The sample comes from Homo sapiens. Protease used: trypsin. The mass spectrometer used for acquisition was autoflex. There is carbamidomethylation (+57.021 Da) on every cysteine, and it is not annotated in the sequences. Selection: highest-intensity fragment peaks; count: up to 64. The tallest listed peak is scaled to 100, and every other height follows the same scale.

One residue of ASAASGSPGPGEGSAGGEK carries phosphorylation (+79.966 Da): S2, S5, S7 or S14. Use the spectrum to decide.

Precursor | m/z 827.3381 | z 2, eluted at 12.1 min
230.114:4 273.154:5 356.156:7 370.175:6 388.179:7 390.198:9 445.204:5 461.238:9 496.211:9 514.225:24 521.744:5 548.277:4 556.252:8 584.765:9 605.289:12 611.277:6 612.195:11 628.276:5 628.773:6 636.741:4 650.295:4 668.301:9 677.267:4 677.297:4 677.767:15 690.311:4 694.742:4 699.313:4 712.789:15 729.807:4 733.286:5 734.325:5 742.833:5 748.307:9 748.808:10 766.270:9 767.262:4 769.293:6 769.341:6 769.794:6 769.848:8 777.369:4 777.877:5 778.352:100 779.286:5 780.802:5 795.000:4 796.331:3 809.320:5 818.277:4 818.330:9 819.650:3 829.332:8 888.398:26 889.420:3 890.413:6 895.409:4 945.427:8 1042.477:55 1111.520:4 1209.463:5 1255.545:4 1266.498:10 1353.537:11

ASAASGS[+79.9663]PGPGEGSAGGEK, modified at S7. There is a fit between b5 at 388.179, b6 at 445.204 and y14 at 1266.498 and S7, and none between b5 at 388.179, b6 at 445.204 and y14 at 1266.498 and S5. y16(2+) at 712.789, y14 at 1266.498 and y15 at 1353.537 can be explained by S7 but not by S2. Localization to S7 is in line with y7 at 605.289, y10 at 888.398 and y12 at 1042.477; localization to S14 is not.

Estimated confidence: very strong, 99%
Ions assigned:
230.114 → b3
370.175 → b5-H2O
388.179 → b5
390.198 → y4
445.204 → b6
461.238 → y5
514.225 → b7-H3PO4
521.744 → y12(2+)
548.277 → y6
556.252 → y13-H3PO4(2+)
584.765 → y14-H3PO4(2+)
605.289 → y7
611.277 → b8-H3PO4
612.195 → b7
628.276 → y15-H3PO4(2+)
628.773 → y15-H3PO4(2+) isotope
668.301 → b9-H3PO4
677.267 → y15(2+)
699.313 → y17-H3PO4(2+)
712.789 → y16(2+)
734.325 → y8
742.833 → y18-H3PO4(2+)
748.307 → y17(2+)
748.808 → y17(2+) isotope
766.270 → b9
778.352 → precursor-H3PO4(2+)
818.330 → precursor-H2O(2+)
888.398 → y10
945.427 → y11
1042.477 → y12
1111.520 → y13-H3PO4
1209.463 → y13
1255.545 → y15-H3PO4
1266.498 → y14
1353.537 → y15